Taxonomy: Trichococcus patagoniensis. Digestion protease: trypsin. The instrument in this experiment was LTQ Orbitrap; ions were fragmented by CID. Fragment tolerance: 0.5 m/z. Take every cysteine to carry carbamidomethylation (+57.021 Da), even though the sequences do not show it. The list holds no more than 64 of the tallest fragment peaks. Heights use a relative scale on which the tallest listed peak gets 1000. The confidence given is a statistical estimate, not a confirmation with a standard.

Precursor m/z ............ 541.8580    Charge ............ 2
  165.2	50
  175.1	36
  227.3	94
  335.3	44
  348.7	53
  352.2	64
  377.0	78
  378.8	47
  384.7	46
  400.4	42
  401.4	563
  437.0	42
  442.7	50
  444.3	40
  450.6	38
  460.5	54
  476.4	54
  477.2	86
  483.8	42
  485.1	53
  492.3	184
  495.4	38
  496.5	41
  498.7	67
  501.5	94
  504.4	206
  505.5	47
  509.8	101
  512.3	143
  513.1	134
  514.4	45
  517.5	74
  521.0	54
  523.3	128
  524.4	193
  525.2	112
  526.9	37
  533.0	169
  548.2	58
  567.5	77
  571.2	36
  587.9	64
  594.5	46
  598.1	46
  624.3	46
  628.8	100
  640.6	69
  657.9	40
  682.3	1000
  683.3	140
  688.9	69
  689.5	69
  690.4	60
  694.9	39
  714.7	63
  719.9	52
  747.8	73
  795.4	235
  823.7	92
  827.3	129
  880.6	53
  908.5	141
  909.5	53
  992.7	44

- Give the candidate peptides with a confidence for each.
  VRLVVDLIR
Confidence: near certain

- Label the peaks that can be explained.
    682.3 b6
  401.4 y3
  795.4 b7
  492.3 y8^2+
  533.0 parent-18^2+
  908.5 b8
  683.3 b6 isotope
  827.3 y7
  352.2 b3-17
  909.5 b8 isotope
  175.1 y1

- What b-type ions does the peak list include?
  b6, b7 and b8.

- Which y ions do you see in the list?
  y1, y3, y7 and y8.

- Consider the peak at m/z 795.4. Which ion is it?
  The ion b7 gives the peak at m/z 795.4; it corresponds to the first 7 residues (VRLVVDL), charge 1+.